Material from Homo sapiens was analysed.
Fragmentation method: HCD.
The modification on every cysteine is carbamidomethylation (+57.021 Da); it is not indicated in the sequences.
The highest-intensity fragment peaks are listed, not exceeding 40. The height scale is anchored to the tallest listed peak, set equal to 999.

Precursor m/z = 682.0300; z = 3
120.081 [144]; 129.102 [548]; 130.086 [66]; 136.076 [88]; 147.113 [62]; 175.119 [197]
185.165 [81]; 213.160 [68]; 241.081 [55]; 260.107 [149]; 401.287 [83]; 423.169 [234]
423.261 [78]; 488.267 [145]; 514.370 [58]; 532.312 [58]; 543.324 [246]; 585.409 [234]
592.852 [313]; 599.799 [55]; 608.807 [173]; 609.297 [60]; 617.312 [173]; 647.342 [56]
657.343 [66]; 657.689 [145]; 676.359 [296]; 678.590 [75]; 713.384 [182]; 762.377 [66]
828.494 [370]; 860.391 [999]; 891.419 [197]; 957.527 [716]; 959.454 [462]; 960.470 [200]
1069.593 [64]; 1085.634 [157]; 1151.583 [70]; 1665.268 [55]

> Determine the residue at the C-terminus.
Arginine, written R.

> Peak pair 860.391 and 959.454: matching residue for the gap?
The gap equals 99.063 and corresponds to valine (V), which has a residue mass of 99.068.

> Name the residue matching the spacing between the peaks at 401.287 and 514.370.
Taking the difference yields 113.083, in agreement with leucine or isoleucine (L/I), residue mass 113.084.

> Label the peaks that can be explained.
175.119: y1 +R, 401.287: y3 +LL, 514.370: y4 +L, 585.409: y5 +A, 828.494: y7 +NE, 957.527: y8 +E, 1085.634: y9 +K, 543.324: y9^2+, 592.852: y10^2+ +V, 488.267: b4, 617.312: b5 +E, 860.391: b7 +QD, 959.454: b8 +V, 608.807: b10^2+ +KE, 599.799: b10-18^2+, 676.359: prec-17^3+

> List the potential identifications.
* RSLMEQDVKENEALLLR - near certain

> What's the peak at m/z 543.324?
The ion at m/z 543.324 is y9^2+, corresponding to the last 9 residues (KENEALLLR), charge 2+.

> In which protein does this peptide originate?
Fermitin family homolog 2 (FERMT2, Q96AC1), residues 257 to 273.